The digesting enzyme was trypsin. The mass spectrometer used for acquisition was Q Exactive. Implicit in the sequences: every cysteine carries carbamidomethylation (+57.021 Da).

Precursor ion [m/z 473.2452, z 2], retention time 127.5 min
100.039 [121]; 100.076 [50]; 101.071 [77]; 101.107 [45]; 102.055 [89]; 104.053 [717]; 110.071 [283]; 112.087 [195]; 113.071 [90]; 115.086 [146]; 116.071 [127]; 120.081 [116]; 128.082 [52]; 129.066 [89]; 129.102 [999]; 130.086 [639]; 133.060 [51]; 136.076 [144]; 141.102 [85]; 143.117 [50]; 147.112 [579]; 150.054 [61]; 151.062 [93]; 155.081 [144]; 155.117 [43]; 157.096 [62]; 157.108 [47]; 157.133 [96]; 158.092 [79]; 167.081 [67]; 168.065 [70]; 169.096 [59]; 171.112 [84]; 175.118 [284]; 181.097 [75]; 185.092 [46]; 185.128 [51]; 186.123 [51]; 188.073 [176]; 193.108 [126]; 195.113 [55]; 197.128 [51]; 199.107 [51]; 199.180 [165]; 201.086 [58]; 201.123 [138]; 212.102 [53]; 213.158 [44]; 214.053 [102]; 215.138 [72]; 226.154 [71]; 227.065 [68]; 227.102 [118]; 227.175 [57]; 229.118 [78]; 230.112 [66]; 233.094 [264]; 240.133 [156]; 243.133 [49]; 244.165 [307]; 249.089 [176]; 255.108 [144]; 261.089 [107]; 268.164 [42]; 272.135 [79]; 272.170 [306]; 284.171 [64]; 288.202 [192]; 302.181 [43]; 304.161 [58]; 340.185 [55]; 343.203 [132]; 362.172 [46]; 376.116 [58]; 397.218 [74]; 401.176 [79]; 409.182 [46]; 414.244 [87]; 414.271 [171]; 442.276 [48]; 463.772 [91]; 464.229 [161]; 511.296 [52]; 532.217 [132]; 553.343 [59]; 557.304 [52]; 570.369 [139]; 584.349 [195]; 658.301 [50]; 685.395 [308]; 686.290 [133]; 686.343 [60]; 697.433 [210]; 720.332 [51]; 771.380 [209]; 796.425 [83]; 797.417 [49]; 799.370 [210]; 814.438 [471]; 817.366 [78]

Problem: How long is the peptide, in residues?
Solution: Residue count: 8.

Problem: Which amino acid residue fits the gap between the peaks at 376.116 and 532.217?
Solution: The spacing of 156.101 matches arginine (R), whose residue mass is 156.101.

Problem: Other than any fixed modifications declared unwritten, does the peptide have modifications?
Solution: No modification to report.

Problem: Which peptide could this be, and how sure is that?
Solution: MEDRPGLK 0.99

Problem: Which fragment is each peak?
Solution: 129.10: y1-H2O, 104.05: imm(M), 130.09: y1-NH3, 147.11: y1, 814.44: y7, 685.40: y6, 233.09: a2, 799.37: b7, 771.38: a7, 112.09: imm(R-NH3), 414.27: y4, 570.37: y5, 686.29: b6, 343.20: y6 2+, 532.22: b4, 261.09: b2, 102.06: imm(E), 796.43: y7-H2O, 401.18: internal-EDR, 553.34: y5-NH3, 376.12: b3, 797.42: y7-NH3, 101.11: imm(K), 268.16: internal-PGL
Probably mixed in: TM[Oxidation]IGLPAAR, charge 2, m/z 473.26; its peaks: 175.12: y1, 249.09: b2, 362.17: b3, 414.24: y4, 584.35: y6, 697.43: y7